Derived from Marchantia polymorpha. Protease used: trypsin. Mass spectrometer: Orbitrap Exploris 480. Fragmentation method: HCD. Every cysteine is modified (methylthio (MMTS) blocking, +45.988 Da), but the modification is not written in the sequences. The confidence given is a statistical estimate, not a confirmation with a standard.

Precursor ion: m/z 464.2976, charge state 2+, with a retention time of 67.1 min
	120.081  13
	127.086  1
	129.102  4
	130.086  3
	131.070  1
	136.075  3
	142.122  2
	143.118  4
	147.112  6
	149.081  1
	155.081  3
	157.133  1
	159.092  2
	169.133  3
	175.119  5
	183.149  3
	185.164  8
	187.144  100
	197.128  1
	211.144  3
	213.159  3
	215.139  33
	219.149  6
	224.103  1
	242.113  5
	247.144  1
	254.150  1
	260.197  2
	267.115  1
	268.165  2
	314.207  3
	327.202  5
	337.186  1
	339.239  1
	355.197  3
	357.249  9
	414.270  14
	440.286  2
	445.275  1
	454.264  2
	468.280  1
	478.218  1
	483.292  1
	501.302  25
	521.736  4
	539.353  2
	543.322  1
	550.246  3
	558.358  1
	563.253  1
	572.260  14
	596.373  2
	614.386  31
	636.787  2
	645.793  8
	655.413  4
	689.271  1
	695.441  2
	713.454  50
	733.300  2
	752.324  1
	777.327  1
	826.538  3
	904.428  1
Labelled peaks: 127.086 [GP-CO internal] | 129.102 [y1-H2O+] | 130.086 [y1-NH3+] | 147.112 [y1+] | 155.081 [GP internal] | 183.149 [PL-CO internal] | 185.164 [LV-CO internal] | 187.144 [a2+] | 197.128 [b2-H2O+] | 211.144 [PL internal] | 213.159 [LV internal] | 215.139 [b2+] | 224.103 [SGP-H2O internal] | 242.113 [SGP internal] | 260.197 [y2+] | 268.165 [GPL internal] | 314.207 [b3+] | 339.239 [y3-H2O+] | 355.197 [LSGP internal] | 357.249 [y3+] | 414.270 [y4+] | 483.292 [y5-H2O+] | 501.302 [y5+] | 596.373 [y6-H2O+] | 614.386 [y6+] | 695.441 [y7-H2O+] | 713.454 [y7+] | 826.538 [y8+]
Proposed sequence: TLVLSGPLK [confident]
Modifications: none
Chemical formula: C43H78N10O12
Matched intensity: 75%
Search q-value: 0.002
Protein: H/ACA ribonucleoprotein complex subunit 2 (AXG93_1962s1750, A0A176WDK1)
Residues: 120-128
Termini: one end was not made by the enzyme
Residues the ladder does not order: none